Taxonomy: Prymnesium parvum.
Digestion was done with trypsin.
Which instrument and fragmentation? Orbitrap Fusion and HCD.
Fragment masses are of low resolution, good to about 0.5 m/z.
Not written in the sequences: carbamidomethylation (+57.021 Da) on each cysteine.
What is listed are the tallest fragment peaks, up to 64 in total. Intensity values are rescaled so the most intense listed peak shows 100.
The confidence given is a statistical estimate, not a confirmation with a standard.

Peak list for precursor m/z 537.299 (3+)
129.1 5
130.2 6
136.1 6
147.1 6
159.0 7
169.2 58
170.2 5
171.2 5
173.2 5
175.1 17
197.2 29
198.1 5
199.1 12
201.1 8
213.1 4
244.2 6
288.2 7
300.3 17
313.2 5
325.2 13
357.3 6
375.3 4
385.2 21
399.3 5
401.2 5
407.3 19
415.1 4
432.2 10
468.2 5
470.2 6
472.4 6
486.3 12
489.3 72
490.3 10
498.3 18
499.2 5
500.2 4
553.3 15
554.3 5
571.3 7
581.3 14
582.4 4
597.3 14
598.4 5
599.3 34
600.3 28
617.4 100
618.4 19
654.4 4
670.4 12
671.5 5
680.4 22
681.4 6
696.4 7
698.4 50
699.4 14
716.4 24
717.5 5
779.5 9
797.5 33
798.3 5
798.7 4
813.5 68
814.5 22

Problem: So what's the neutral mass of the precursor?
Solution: 1608.875 Da, from (m/z − 1.00728) × 3.

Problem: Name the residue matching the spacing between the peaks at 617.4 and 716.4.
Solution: The peaks are 99.0 apart, matching valine (V) with residue mass 99.1.

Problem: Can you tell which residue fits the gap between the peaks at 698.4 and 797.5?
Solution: For a gap of 99.1, the match is valine (V), with residue mass 99.1.

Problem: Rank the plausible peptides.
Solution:
1) TPTGELVVPVQGGSLR | 0.99

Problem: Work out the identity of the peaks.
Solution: 617.4 -> y6; 489.3 -> y5; 813.5 -> y8; 698.4 -> b7; 599.3 -> b6; 797.5 -> b8; 716.4 -> y7; 814.5 -> y8 isotope; 680.4 -> b7-H2O; 407.3 -> y8^2; 175.1 -> y1; 300.3 -> b3; 581.3 -> b6-H2O; 199.1 -> b2; 486.3 -> b5; 432.2 -> y4; 490.3 -> y5 isotope; 779.5 -> b8-H2O; 288.2 -> y2; 681.4 -> b7-H2O isotope; 171.2 -> a2; 717.5 -> y7 isotope; 375.3 -> y3; 582.4 -> b6-H2O isotope

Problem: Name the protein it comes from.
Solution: Beta-mannosidase (AB1Y20_017485, A0AB34JNK7), residues 81 to 96.

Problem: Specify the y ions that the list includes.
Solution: y1, y2, y3, y4, y5, y6, y7 and y8.

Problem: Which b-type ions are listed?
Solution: b2, b3, b5, b6, b7 and b8.